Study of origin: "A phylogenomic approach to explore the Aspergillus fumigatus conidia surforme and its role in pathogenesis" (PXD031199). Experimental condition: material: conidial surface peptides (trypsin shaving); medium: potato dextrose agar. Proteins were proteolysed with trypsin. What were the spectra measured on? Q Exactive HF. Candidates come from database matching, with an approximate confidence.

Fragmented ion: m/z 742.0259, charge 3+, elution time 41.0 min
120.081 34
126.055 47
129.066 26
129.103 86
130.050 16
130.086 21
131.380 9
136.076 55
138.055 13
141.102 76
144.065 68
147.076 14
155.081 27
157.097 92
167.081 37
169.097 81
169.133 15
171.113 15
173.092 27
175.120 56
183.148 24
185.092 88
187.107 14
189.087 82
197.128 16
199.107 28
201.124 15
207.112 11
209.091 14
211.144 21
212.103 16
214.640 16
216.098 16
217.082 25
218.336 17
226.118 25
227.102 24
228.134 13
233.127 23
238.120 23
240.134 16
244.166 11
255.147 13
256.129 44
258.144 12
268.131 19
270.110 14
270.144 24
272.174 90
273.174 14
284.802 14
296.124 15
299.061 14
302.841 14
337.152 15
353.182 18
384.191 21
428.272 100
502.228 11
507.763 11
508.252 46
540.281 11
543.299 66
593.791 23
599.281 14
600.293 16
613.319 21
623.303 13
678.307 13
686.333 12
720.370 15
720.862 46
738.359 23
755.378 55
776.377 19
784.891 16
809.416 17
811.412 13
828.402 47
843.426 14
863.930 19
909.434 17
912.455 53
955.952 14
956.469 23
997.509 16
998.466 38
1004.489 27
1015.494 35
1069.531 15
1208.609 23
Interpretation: DTPSPASQGSAPLPYPDDRPR
Est. probability: 0.99
Calculated monoisotopic mass: 2223.0556 Da | Mass error: +0.1 ppm | Backbone bonds with an ion: 13 of 20 | Order not fixed by the main ion series: D1-T2, P3-S4, G9-A11, P12-L13, P14-Y15, P16-D17
Peak identities: {"175.12": "y1", "272.17": "y2", "428.27": "y3", "214.64": "y3 2+", "543.30": "y4", "755.38": "y6", "1015.49": "y8", "508.25": "y8 2+", "613.32": "y10 2+", "720.86": "y13 2+", "784.89": "y14 2+", "828.40": "y15 2+", "863.93": "y16 2+", "912.46": "y17 2+", "1004.49": "y19 2+", "217.08": "b2", "255.15": "y2-NH3", "738.36": "y6-NH3", "998.47": "y8-NH3", "1208.61": "y10-NH3", "776.38": "y14-NH3 2+", "296.12": "b3-H2O", "189.09": "a2", "216.10": "int. GSA", "238.12": "int. SPA-H2O", "256.13": "int. SPA", "353.18": "int. PSPA", "384.19": "int. PASQ", "136.08": "immonium Y"}